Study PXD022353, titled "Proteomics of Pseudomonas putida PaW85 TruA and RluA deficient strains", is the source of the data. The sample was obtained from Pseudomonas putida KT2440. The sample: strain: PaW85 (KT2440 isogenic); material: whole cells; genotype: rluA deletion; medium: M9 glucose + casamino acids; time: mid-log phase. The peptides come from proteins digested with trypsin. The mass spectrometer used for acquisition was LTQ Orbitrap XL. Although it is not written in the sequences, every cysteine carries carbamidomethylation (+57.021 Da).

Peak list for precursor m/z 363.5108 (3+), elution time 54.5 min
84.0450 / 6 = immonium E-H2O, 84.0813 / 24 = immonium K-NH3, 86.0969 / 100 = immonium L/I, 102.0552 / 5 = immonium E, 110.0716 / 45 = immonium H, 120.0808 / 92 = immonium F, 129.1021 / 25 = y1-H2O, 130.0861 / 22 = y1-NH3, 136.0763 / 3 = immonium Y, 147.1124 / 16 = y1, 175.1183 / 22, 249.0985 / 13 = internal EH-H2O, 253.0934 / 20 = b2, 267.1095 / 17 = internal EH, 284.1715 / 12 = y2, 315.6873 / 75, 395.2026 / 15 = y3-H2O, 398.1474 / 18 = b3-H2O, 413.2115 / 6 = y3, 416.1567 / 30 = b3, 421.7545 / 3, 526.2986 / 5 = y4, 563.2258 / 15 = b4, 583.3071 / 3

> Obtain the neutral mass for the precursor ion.
Applying (m/z − 1.00728) × 3 yields 1087.511 Da.

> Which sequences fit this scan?
HDYFIEHK - 0.99

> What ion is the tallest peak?
m/z 86.0969 represents immonium L/I, namely the immonium ion of leucine or isoleucine.

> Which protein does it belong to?
SsrA-binding protein (smpB, Q88DT6), residues 20 to 27.